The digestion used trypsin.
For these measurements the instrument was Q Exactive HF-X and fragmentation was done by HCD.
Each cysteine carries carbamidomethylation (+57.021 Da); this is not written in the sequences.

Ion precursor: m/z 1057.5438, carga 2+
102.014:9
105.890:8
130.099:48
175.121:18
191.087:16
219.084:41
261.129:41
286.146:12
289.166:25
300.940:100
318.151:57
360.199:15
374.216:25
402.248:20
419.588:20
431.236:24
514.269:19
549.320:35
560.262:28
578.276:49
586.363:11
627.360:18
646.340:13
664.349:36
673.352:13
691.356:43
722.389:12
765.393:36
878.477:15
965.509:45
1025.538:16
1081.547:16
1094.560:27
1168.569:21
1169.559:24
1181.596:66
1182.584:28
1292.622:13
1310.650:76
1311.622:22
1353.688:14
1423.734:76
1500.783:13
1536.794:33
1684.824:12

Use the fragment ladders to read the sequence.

Taking the precursor at m/z 1057.5438 with its charge of 2+, we get a neutral mass of 2113.073 Da.

y series, C-terminal residue first, counted from water plus a proton (19.018):
y1 175.121: +156.103 = R
y2 289.166: +114.045 = N
y3 402.248: +113.082 = L/I
y4 549.320: +147.072 = F
y5 664.349: +115.029 = D
y6 765.393: +101.044 = T
y7 878.477: +113.084 = L/I
y8 965.509: +87.032 = S
y9 1094.560: +129.051 = E
y10 1181.596: +87.036 = S
y11 1310.650: +129.054 = E
y12 1423.734: +113.084 = L/I
Final y -> MH+: 690.35 = a gap, not read here

The b series is read from the N-terminus and starts from a proton (1.007):
b2 219.084: +218.077 = possibly A + M(+15.99), or M + S (order not shown)
b3 318.151: +99.067 = V
b4 431.236: +113.085 = L/I
b5 578.276: +147.040 = M(+15.99)
b6 691.356: +113.080 = L/I

These singly charged ions give only part of the sequence: (218.077 Da)VLM[+15.9949]LLESESLTDFLNR. Each L may be isoleucine.

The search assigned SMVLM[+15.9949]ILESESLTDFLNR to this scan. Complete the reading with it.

The gap of 218.077 is SM, calculated 218.073.
The whole peptide comes to 2113.044 Da, against 2113.073 measured.

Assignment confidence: near certain
Identified fragments: 175.121 y1+; 191.087 a2+; 219.084 b2+; 261.129 internal LM[+15.9949]; 289.166 y2+; 318.151 b3+; 360.199 internal VLM[+15.9949]; 374.216 internal LM[+15.9949]I; 402.248 y3+; 431.236 b4+; 549.320 y4+; 560.262 b5-H2O+; 578.276 b5+; 627.360 b6-CH4SO+; 646.340 y5-H2O+; 664.349 y5+; 673.352 b6-H2O+; 691.356 b6+; 765.393 y6+; 878.477 y7+; 965.509 y8+; 1025.538 p-CH4SO++; 1094.560 y9+; 1181.596 y10+; 1292.622 y11-H2O+; 1310.650 y11+; 1423.734 y12+; 1536.794 y13+